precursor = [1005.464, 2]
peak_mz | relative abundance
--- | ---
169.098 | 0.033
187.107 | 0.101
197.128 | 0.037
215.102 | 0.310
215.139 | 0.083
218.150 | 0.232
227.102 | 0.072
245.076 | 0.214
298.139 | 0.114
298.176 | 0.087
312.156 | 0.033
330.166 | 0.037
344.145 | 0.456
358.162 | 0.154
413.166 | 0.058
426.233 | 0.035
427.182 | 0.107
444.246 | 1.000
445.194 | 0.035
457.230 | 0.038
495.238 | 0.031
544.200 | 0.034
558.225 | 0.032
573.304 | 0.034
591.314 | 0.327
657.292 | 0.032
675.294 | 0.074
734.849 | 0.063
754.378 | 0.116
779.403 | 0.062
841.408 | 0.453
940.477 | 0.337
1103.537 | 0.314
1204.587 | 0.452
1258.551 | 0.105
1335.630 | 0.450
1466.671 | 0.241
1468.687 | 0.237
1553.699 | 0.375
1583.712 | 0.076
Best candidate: VDELSMMTYVSYFPEAK [0.99]
Calculated monoisotopic mass: 2008.9162 Da
Cleavages seen: 13 of 16
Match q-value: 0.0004
Observed mass: 2008.913 Da
Order taken from the database: V1-D2, P14-E15, A16-K17
Matched peaks: y2+ at 218.150 | y4+ at 444.246 | y5+ at 591.314 | y6+ at 754.378 | y7+ at 841.408 | y8+ at 940.477 | y9+ at 1103.537 | y10+ at 1204.587 | y11+ at 1335.630 | y12+ at 1466.671 | y13+ at 1553.699 | b2+ at 215.102 | b3+ at 344.145 | b4+ at 457.230 | y3-NH3+ at 330.166 | y4-H2O+ at 426.233 | y5-H2O+ at 573.304 | b6-H2O+ at 657.292 | a2+ at 187.107 | internal PE at 227.102 | internal DE at 245.076 | internal PEA at 298.139 | internal DEL at 358.162 | internal DELS at 445.194

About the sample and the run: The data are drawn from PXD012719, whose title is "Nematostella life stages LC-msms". Sample from Nematostella vectensis. Protease used: trypsin. Instrument of acquisition: Q Exactive. Fragments with a clear isotope pattern were recalculated as singly charged ions.